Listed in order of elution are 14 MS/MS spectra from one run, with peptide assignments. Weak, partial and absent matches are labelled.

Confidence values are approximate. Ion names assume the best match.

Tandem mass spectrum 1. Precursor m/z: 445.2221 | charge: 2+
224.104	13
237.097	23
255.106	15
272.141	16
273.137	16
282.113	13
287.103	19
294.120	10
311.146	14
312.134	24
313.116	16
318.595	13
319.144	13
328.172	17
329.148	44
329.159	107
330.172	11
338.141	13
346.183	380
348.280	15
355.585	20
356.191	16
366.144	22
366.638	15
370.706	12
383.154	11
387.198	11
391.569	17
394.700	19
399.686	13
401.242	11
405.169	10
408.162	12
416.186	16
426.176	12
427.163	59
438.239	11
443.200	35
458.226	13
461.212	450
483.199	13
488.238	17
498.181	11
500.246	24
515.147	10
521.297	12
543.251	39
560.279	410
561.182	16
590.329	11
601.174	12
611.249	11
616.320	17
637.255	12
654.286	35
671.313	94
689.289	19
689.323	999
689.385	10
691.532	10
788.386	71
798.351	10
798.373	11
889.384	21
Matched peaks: y3-H2O+ at 328.172; y3-NH3+ at 329.159; b3+ at 330.172; y3+ at 346.183; y7++ at 394.700; y4-H2O+ at 443.200; y4+ at 461.212; y5-NH3+ at 543.251; y5+ at 560.279; y6-H2O+ at 671.313; y6+ at 689.323; y7+ at 788.386
Proposed peptides:
* TVEVN[Deamidated]GNR (very strong, 99%)
Monoisotopic mass: 888.4301 Da
Protein's organism: Caulobacter vibrioides
Measured neutral mass: 888.430 Da

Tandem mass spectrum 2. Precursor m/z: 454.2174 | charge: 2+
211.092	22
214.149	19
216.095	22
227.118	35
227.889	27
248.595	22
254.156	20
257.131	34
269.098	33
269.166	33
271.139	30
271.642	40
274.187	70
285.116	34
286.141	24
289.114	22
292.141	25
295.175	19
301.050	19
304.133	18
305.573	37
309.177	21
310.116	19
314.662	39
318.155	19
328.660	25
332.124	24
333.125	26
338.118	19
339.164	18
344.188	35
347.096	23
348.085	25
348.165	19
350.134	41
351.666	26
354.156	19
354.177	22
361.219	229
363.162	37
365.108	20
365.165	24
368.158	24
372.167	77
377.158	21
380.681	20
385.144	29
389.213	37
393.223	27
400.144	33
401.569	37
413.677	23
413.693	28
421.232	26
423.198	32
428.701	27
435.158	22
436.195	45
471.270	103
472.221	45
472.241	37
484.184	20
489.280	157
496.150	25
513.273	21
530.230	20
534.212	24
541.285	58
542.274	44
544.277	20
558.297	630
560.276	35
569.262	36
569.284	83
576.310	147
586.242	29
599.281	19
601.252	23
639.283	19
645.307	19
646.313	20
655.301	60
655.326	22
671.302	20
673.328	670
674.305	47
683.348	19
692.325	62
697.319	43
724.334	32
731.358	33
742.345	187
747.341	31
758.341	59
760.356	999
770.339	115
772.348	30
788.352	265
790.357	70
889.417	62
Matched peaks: internal QS at 216.095; y5-NH3++ at 271.139; y2+ at 274.187; internal S[Dehydrated]QS at 285.116; b3-H2O+ at 332.124; y3-NH3+ at 344.188; b3+ at 350.134; y3+ at 361.219; y7-NH3++ at 372.167; y7++ at 380.681; internal SDS[Dehydrated]Q at 400.144; y4-H2O+ at 471.270; y4+ at 489.280; y5+ at 558.297; y6+ at 673.328; y7-H2O+ at 742.345; y7+ at 760.356
Proposed peptides:
* FSDS[Dehydrated]QSVR (strong, 85%)
Monoisotopic mass: 906.4195 Da
Protein's organism: Caulobacter vibrioides
Measured neutral mass: 906.420 Da

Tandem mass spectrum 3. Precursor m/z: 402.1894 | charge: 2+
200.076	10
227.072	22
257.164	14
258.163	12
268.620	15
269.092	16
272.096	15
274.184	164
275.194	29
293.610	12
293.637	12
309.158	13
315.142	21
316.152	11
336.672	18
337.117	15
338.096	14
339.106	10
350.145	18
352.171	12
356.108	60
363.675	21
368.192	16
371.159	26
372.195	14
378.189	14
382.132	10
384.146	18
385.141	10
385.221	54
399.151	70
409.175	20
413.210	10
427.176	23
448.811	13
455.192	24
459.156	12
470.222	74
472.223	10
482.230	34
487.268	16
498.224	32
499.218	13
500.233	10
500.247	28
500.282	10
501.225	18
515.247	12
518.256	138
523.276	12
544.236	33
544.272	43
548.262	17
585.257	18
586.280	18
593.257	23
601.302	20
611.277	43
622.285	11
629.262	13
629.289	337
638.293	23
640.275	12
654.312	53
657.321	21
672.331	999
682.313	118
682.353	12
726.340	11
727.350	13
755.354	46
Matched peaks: y2-NH3+ at 257.164; y2+ at 274.184; y6++ at 336.672; y3-H2O+ at 385.221; internal AT[Dehydrated]DE at 399.151; y4-H2O+ at 500.247; y4-NH3+ at 501.225; y4+ at 518.256; y5+ at 601.302; b6+ at 629.262; y6-H2O+ at 654.312; y6+ at 672.331
Proposed peptides:
* MAT[Dehydrated]DEVR (moderate, 70%)
* MATDE[Dehydrated]VR (very weak, 15%)
Protein's organism: Caulobacter vibrioides
Measured neutral mass: 802.364 Da

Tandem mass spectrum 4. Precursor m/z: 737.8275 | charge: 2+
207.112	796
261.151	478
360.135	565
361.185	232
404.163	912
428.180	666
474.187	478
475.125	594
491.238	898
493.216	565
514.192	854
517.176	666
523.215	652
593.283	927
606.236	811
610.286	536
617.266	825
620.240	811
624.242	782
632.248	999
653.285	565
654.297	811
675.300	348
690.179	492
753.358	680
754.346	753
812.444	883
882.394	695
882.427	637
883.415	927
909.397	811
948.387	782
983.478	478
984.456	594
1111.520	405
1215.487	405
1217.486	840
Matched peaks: a2+ at 207.112; y3+ at 361.185; y5+ at 653.285; y6+ at 754.346; y7+ at 882.394; y9+ at 1111.520
Proposed peptides:
* AYEQTQTYQ[Deamidated]DAR (moderate, 75%)
* AYEQTQ[Deamidated]TYQDAR (very weak, 10%)
Protein's organism: Caulobacter vibrioides
Measured neutral mass: 1473.640 Da

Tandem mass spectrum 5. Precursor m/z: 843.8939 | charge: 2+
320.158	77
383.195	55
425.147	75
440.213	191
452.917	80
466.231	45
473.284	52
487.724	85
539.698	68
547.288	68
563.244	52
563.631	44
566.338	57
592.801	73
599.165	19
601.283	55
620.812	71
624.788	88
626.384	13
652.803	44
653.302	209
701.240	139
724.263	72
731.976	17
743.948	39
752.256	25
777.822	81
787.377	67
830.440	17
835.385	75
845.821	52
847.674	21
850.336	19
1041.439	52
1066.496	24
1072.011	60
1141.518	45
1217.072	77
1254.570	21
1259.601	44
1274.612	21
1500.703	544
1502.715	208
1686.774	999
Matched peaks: b4+ at 383.195; b5+ at 440.213; internal PVGPN[Deamidated] at 466.231; y5+ at 547.288; y13++ at 652.803; prec-NH3++ at 835.385; b11+ at 1041.439; y15+ at 1500.703
Proposed peptides:
* GEPVGPN[Deamidated]GGQM[Oxidation]VISGDR (very weak, 25%)
Measured neutral mass: 1685.773 Da

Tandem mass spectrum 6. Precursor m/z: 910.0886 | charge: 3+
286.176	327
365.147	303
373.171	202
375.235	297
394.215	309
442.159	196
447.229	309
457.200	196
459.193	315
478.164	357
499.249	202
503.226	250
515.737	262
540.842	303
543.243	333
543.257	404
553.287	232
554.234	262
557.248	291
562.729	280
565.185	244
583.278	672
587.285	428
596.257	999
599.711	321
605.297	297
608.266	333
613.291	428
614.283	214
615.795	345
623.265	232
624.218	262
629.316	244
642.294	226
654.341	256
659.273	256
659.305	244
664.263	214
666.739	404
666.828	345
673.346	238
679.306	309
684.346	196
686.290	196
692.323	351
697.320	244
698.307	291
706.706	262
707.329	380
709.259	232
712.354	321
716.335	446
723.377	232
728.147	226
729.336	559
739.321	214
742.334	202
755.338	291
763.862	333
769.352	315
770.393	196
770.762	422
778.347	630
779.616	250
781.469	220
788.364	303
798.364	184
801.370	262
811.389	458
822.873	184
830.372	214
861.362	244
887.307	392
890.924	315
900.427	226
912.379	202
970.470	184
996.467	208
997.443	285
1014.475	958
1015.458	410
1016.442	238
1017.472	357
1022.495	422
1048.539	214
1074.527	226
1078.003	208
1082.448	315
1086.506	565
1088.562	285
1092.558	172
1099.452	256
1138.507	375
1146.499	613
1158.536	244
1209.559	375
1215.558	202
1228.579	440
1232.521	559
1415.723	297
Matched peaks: a3+ at 286.176; y3+ at 375.235; y10++ at 543.257; b5+ at 557.248; b6-H2O+ at 596.257; y12-H2O++ at 605.297; b6+ at 614.283; b7-H2O+ at 697.320; b7-NH3+ at 698.307; b8-H2O+ at 798.364; y18-NH3++ at 890.924; y7+ at 900.427; y9-H2O+ at 996.467; y9-NH3+ at 997.443; y9+ at 1014.475; y22-NH3++ at 1078.003; y22++ at 1086.506; y12-H2O+ at 1209.559; b12+ at 1232.521
Proposed peptides:
* VDVN[Deamidated]QGTTDVDSPTAAAAGGTM[Oxidation]NYVTR (very weak, 30%)
* VDVNQ[Deamidated]GTTDVDSPTAAAAGGTM[Oxidation]NYVTR (very weak, 15%)
Measured neutral mass: 2727.244 Da

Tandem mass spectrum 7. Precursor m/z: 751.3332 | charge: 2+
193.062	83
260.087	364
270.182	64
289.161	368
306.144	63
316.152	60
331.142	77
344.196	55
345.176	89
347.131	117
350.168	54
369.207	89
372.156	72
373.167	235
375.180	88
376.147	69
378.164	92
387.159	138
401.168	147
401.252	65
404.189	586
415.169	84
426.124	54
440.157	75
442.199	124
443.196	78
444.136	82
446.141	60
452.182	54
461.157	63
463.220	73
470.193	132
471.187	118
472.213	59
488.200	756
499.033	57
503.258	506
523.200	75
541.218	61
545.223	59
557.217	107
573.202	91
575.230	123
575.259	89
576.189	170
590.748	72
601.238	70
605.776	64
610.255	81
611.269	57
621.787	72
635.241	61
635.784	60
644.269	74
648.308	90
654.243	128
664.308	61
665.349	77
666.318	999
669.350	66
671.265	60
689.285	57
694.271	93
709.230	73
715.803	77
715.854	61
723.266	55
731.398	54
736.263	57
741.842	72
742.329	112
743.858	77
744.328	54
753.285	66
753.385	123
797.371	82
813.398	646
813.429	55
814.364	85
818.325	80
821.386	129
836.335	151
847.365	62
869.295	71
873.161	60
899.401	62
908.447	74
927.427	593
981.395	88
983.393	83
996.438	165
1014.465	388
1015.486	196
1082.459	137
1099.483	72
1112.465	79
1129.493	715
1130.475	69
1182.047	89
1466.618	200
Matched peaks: b3+ at 260.087; y2+ at 289.161; internal LDS at 316.152; a4+ at 345.176; b4+ at 373.167; internal YVN[Deamidated] at 378.164; y3-NH3+ at 387.159; internal GDLD at 401.168; y3+ at 404.189; b5-H2O+ at 470.193; b5+ at 488.200; y4+ at 503.258; b6-H2O+ at 557.217; b6+ at 575.230; y10++ at 621.787; y5+ at 666.318; b7-H2O+ at 671.265; b7+ at 689.285; prec-H2O++ at 742.329; y6+ at 813.398; b8-H2O+ at 818.325; b8+ at 836.335; y7+ at 927.427; b9-H2O+ at 981.395; y8-H2O+ at 996.438; y8+ at 1014.465; y9-NH3+ at 1112.465; y9+ at 1129.493
Proposed peptides:
* SGDLDSNFYVN[Deamidated]NR (strong, 95%)
Monoisotopic mass: 1500.6481 Da
Protein's organism: Caulobacter vibrioides
Measured neutral mass: 1500.652 Da

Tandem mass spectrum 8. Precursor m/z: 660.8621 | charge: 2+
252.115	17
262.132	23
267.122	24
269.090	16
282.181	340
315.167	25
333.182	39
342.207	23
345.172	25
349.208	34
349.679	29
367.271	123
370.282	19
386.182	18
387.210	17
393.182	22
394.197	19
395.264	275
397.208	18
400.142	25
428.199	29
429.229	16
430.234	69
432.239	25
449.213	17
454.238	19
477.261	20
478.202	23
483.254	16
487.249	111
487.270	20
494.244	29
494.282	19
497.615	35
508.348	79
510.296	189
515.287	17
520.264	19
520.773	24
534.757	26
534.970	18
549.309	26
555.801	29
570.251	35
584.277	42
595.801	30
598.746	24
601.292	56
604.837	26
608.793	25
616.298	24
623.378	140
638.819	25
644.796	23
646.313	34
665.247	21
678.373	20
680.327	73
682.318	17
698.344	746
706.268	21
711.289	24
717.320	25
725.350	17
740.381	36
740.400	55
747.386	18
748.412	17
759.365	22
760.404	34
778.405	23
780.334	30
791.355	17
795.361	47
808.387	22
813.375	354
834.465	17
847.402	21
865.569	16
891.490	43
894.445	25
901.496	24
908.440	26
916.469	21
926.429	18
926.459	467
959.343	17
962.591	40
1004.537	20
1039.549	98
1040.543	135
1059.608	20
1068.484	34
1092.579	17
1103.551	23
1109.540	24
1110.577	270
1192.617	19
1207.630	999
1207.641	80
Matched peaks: b3+ at 282.181; y3-H2O+ at 315.167; y3+ at 333.182; y7++ at 349.679; a4+ at 367.271; b4+ at 395.264; y4+ at 430.234; y5+ at 487.249; b5+ at 508.348; y11++ at 555.801; y6-NH3+ at 584.277; y12-NH3++ at 595.801; y6+ at 601.292; b6+ at 623.378; y7-H2O+ at 680.327; y7+ at 698.344; y8-H2O+ at 795.361; y8+ at 813.375; b8+ at 834.465; b9+ at 891.490; y9-H2O+ at 908.440; y9+ at 926.459; y10+ at 1039.549; y11-H2O+ at 1092.579; y11+ at 1110.577; y12+ at 1207.630
Proposed peptides:
* IPAIIDPNGPEGK (very strong, 99%)
Monoisotopic mass: 1319.7085 Da
Protein's organism: Caulobacter vibrioides
Measured neutral mass: 1319.710 Da

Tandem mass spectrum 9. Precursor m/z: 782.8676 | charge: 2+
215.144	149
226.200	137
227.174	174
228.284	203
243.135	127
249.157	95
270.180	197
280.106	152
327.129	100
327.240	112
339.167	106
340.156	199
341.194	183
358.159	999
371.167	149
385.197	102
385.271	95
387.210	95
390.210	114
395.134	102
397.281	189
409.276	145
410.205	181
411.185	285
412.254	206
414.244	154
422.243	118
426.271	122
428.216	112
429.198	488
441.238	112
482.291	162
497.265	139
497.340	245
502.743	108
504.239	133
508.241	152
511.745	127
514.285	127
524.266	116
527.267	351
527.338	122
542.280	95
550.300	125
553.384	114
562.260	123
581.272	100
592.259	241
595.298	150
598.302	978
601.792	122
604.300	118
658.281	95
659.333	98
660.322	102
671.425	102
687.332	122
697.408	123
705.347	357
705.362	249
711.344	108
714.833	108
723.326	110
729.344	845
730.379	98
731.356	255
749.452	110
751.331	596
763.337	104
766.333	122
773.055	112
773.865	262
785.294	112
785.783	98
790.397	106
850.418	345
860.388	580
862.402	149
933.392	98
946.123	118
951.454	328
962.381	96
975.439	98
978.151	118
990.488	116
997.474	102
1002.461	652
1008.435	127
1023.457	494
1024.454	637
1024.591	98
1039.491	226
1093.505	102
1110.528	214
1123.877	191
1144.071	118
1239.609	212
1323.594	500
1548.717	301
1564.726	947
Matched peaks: b2+ at 243.135; b3-H2O+ at 340.156; b3+ at 358.159; y4+ at 390.210; b4-H2O+ at 411.185; b4+ at 429.198; a5+ at 514.285; b5-H2O+ at 524.266; y5+ at 527.267; b5+ at 542.280; y6-NH3+ at 581.272; y6+ at 598.302; y11++ at 604.300; b6-H2O+ at 687.332; b6+ at 705.347; y7-H2O+ at 711.344; y7+ at 729.344; prec-H2O++ at 773.865; y8+ at 860.388; y9+ at 1023.457; prec+ at 1564.726
Proposed peptides:
* EIN[Deamidated]AIYMMAHSGAR (very strong, 98%)
Monoisotopic mass: 1563.7174 Da
Protein's organism: Caulobacter vibrioides
Measured neutral mass: 1563.721 Da

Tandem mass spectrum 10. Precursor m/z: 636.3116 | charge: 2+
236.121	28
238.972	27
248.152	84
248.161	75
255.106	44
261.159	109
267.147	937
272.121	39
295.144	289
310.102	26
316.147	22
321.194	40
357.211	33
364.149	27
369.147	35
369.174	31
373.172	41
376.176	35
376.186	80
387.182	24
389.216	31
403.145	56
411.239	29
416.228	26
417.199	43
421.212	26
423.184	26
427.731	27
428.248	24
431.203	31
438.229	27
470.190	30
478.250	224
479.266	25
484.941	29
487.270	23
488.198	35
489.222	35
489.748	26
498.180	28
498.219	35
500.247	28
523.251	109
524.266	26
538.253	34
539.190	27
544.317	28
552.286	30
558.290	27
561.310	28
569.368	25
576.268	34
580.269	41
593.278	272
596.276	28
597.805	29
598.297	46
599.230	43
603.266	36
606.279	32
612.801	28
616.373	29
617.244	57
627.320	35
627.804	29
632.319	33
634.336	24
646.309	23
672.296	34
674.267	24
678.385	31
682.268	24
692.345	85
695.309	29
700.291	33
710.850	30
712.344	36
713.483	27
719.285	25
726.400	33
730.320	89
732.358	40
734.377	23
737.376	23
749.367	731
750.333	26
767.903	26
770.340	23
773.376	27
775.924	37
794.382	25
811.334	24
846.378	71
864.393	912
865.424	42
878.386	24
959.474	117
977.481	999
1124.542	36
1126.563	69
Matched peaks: y2+ at 248.161; internal FL at 261.159; a2+ at 267.147; b2+ at 295.144; internal GVDT at 373.172; internal FLN[Deamidated] at 376.186; y4+ at 478.250; b4+ at 523.251; b5+ at 580.269; y5+ at 593.278; prec-NH3++ at 627.804; y6+ at 692.345; y7+ at 749.367; b7+ at 794.382; y8-H2O+ at 846.378; y8+ at 864.393; b8-NH3+ at 878.386; y9-H2O+ at 959.474; y9+ at 977.481; y10+ at 1124.542
Proposed peptides:
* FFLN[Deamidated]GVDTETK (very strong, 99%)
Monoisotopic mass: 1270.6081 Da
Protein's organism: Caulobacter vibrioides
Measured neutral mass: 1270.609 Da

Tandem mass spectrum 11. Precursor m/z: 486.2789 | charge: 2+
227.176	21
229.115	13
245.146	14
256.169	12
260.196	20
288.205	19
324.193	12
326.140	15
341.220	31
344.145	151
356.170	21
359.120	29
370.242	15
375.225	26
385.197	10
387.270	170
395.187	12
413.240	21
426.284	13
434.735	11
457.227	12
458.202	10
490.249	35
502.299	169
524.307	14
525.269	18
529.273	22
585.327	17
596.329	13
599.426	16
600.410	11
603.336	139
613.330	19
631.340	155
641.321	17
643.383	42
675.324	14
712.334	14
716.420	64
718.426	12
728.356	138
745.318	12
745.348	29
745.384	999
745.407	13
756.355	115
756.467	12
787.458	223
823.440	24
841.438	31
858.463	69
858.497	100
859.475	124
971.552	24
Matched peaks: b2+ at 227.176; y2+ at 288.205; b3-NH3+ at 324.193; b3+ at 341.220; internal EDV at 344.145; internal NED at 359.120; y3-NH3+ at 370.242; y3+ at 387.270; internal EDVL at 457.227; y4+ at 502.299; y5-H2O+ at 613.330; y5+ at 631.340; y6-NH3+ at 728.356; y6+ at 745.384; y7-NH3+ at 841.438; y7+ at 858.463; prec+ at 971.552
Proposed peptides:
* LINEDVLR (very strong, 99%)
Monoisotopic mass: 970.5447 Da
Protein's organism: Caulobacter vibrioides
Measured neutral mass: 970.543 Da

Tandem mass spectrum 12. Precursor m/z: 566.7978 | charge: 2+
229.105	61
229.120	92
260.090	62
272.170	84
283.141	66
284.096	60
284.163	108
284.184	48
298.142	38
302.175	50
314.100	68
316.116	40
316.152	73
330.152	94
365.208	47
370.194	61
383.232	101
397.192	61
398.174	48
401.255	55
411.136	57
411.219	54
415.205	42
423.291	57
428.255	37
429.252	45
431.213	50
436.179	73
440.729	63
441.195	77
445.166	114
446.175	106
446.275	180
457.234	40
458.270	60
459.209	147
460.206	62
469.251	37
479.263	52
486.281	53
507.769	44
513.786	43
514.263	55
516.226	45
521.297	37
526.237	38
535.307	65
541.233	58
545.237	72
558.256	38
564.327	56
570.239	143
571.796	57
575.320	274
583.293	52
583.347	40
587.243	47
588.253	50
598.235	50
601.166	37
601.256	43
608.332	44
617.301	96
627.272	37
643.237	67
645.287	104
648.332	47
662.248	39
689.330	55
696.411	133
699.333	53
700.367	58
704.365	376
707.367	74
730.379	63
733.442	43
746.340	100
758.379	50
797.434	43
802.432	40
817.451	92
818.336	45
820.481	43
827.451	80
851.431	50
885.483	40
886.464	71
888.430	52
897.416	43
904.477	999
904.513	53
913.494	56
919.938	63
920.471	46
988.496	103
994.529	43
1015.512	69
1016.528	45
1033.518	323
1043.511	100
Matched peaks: b2+ at 229.120; b3-H2O+ at 298.142; b3+ at 316.152; b4-H2O+ at 411.219; y3-NH3+ at 429.252; y3+ at 446.275; internal ESIQ[Deamidated] at 459.209; internal IQ[Deamidated]EW at 558.256; y4+ at 575.320; y5+ at 704.365; y6+ at 817.451; y7-H2O+ at 886.464; y7+ at 904.477; y8-H2O+ at 1015.512; y8+ at 1033.518
Proposed peptides:
* VESIQ[Deamidated]EWLK (very strong, 99%)
Monoisotopic mass: 1131.5812 Da
Protein's organism: Caulobacter vibrioides
Measured neutral mass: 1131.581 Da

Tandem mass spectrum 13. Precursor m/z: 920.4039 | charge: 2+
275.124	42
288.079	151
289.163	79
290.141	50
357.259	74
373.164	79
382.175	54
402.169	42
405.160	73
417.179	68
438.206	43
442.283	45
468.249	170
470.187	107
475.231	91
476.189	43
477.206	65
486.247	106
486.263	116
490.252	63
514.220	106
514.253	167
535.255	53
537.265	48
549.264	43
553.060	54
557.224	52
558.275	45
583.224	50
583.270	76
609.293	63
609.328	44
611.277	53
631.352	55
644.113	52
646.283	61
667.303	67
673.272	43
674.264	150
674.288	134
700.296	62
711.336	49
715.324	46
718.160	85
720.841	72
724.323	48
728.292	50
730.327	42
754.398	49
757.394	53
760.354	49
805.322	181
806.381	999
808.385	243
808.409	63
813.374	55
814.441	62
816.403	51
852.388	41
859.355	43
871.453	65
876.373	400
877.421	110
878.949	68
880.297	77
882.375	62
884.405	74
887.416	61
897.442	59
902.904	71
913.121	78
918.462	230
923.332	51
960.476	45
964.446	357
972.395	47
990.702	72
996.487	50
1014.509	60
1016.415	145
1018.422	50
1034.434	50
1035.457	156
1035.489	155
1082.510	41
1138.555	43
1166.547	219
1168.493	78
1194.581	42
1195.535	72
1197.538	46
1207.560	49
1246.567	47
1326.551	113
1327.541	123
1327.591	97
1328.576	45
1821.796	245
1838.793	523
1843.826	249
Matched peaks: b3+ at 288.079; y2+ at 289.163; y4+ at 475.231; b5+ at 514.253; b6+ at 674.288; b7+ at 805.322; y7+ at 806.381; b8+ at 876.373; y8+ at 877.421; y9+ at 964.446; b10-H2O+ at 1016.415; b10+ at 1034.434; y10+ at 1035.489; y11+ at 1166.547; y12+ at 1326.551
Proposed peptides:
* N[Deamidated]GDLLC[Carbamidomethyl]MASAPSFDANR (very strong, 98%)
Monoisotopic mass: 1838.7927 Da
Protein's organism: Caulobacter vibrioides
Measured neutral mass: 1838.793 Da

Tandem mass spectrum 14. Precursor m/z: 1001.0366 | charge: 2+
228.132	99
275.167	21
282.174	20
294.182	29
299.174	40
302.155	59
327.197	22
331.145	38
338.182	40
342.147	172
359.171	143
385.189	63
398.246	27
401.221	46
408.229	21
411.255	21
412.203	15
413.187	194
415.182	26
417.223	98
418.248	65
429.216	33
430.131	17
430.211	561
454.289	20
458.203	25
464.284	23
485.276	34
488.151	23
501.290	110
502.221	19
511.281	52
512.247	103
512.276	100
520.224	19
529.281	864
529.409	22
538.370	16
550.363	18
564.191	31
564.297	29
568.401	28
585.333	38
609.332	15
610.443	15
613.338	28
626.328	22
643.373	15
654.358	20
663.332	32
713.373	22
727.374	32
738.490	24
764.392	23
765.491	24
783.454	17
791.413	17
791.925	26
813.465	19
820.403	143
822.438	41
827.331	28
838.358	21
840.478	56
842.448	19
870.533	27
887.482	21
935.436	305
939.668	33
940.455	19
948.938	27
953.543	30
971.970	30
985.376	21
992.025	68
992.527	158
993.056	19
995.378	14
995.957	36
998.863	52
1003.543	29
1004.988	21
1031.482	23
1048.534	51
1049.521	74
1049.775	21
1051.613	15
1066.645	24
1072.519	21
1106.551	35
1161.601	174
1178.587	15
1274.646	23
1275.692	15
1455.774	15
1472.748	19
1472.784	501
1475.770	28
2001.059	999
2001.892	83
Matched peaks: b2+ at 228.132; internal VMA at 302.155; b3-NH3+ at 342.147; b3+ at 359.171; internal VMAV at 401.221; b4-H2O+ at 412.203; b4-NH3+ at 413.187; y4+ at 417.223; b4+ at 430.211; b5-NH3+ at 512.247; b5+ at 529.281; y5+ at 564.297; b6+ at 626.328; b7+ at 727.374; y8+ at 820.403; b8-H2O+ at 822.438; b8+ at 840.478; y17++ at 887.482; y9+ at 935.436; b9+ at 953.543; prec-H2O++ at 992.025; prec-NH3++ at 992.527; y10-NH3+ at 1031.482; y10+ at 1048.534; b10+ at 1066.645; y11+ at 1161.601; y14-NH3+ at 1455.774; y14+ at 1472.784; prec+ at 2001.059
Proposed peptides:
* QVMAVPTILLN[Deamidated]GQAFGQGR (very strong, 99%)
Monoisotopic mass: 2000.0513 Da
Protein's organism: Caulobacter vibrioides
Measured neutral mass: 2000.059 Da

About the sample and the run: Source species: Caulobacter vibrioides NA1000. The sample: strain: NA1000; material: whole cells. The proteins were cleaved with trypsin. Source instrument: timsTOF Pro.